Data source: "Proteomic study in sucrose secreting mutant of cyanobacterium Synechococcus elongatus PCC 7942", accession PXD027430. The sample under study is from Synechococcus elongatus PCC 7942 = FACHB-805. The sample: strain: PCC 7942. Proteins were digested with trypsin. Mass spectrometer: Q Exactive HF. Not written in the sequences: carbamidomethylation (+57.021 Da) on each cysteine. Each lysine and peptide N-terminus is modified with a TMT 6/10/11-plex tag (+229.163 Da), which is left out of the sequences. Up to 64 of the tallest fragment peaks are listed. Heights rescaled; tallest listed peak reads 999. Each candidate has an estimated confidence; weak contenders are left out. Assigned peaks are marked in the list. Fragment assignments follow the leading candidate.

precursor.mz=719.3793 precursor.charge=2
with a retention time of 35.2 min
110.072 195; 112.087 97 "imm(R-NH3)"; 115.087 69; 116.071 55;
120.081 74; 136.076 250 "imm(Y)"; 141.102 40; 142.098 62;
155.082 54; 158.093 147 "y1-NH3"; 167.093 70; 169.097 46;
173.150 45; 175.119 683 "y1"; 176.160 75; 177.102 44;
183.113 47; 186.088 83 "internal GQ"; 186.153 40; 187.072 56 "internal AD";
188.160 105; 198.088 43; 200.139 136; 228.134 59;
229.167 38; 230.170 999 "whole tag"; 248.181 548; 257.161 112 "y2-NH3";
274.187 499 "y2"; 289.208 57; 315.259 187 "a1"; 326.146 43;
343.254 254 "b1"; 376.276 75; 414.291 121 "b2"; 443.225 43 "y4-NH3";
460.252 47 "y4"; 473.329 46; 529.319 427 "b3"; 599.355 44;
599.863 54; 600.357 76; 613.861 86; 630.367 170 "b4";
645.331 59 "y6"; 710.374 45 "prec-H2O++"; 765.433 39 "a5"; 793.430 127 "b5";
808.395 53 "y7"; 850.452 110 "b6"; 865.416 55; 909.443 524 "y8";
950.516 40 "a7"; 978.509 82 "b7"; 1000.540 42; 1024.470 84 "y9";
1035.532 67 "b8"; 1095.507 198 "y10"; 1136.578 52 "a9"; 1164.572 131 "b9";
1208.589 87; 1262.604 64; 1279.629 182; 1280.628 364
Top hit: LADTYGQGEVR
Probability: 99%
Modified residues: only the fixed ones
Calculated mass: 1436.7462 Da
Precursor mass error: -1.5 ppm
Explained intensity: 65%
Bonds covered: 10 of 10
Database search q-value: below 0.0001
From protein: Ferredoxin--nitrite reductase (nirA, P39661)
Position in protein: 343-353
Measured neutral mass: 1436.744 Da